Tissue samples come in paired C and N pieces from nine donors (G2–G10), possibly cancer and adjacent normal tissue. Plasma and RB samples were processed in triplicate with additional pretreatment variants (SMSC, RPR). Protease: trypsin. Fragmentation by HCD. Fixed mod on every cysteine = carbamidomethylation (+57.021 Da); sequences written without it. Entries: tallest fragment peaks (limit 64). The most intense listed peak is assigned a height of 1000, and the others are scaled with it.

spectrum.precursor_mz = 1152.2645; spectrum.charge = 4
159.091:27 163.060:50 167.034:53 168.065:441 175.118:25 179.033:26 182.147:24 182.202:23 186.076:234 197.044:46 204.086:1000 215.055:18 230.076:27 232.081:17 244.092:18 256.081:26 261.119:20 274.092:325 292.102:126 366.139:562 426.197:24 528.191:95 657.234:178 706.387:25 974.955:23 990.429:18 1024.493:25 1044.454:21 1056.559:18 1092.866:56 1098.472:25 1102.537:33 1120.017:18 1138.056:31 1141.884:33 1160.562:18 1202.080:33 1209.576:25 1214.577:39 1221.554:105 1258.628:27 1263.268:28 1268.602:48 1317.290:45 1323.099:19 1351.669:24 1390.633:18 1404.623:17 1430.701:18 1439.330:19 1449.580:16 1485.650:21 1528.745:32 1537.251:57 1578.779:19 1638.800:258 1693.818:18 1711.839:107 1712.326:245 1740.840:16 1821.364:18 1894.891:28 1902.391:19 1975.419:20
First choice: VN(HexNAc3Hex3Fuc1NeuAc1)GTWLQAGVVSWGEGCAQPNRPGIYTR - 90%
Mods: an N-glycan of composition HexNAc3Hex3Fuc1NeuAc1 on N2 | Monoisotopic mass: 4605.0487 Da | Explained intensity: 82% | Cleavages seen: 10 of 27 | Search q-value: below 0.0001 | Neutral mass: 4605.029 Da
Peak annotations:
- 204.086: HexNAc
- 366.139: HexHexNAc
- 168.065: HexNAc-2H2O
- 274.092: NeuAc-H2O
- 1638.800: Y1^2
- 1712.326: Y1+Fuc^2 M+1
- 186.076: HexNAc-H2O
- 657.234: HexHexNAcNeuAc
- 292.102: NeuAc
- 1711.839: Y1+Fuc^2
- 528.191: Hex2HexNAc
- 1537.251: Y0^2
- 1092.866: Y1^3
- 1268.602: Y4^3
- 1214.577: Y3^3
- 1102.537: y20^2
- 1202.080: y22^2
- 1138.056: y21^2
- 1258.628: y23^2
- 159.091: imm. W
- 706.387: y6
- 1024.493: y18^2
- 175.118: y1
- 1351.669: y24^2
- 974.955: y17^2
- 1902.391: Y4^2
- 1160.562: Y2^3
- 1056.559: y9-NH3
- 1821.364: Y3^2
- 244.092: internal GEG
- 1430.701: y26^2